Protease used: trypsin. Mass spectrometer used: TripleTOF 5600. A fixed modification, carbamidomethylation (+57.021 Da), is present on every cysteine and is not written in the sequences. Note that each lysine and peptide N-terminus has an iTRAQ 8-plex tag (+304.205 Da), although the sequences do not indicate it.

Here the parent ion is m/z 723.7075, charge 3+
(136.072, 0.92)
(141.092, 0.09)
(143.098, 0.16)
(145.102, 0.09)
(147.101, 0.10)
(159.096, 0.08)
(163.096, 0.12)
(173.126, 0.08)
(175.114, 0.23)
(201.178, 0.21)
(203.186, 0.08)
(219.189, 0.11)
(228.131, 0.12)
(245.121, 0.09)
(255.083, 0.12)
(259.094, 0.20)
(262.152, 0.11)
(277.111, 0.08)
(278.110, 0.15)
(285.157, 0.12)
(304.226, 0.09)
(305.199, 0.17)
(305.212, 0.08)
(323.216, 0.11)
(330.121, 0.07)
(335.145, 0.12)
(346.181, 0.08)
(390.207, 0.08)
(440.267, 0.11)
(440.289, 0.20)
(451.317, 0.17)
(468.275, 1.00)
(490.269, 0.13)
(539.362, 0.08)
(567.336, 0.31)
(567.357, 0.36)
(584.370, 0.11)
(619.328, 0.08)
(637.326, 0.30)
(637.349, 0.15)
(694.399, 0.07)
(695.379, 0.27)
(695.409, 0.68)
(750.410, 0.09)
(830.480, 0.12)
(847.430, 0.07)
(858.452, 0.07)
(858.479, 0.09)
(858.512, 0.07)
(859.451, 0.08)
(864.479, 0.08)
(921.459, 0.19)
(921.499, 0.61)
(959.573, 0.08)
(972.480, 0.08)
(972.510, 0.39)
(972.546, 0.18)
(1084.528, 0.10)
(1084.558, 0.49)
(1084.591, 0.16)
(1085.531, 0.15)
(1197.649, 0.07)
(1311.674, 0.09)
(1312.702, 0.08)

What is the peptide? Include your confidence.
YVQYNIYGNLFEVSR (99%)

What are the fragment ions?
* 468.275 = b1
* 695.409 = b3
* 972.510 = b5
* 567.336 = b2
* 637.326 = y5
* 440.289 = a1
* 490.269 = y4
* 285.157 = int(GNL)
* 262.152 = y2
* 1084.528 = y9
* 245.121 = y2-17
* 858.479 = b4
* 750.410 = y6
* 1311.674 = y11
* 619.328 = y5-18
* 305.212 = intact tag
* 1197.649 = y10
* 847.430 = y7-17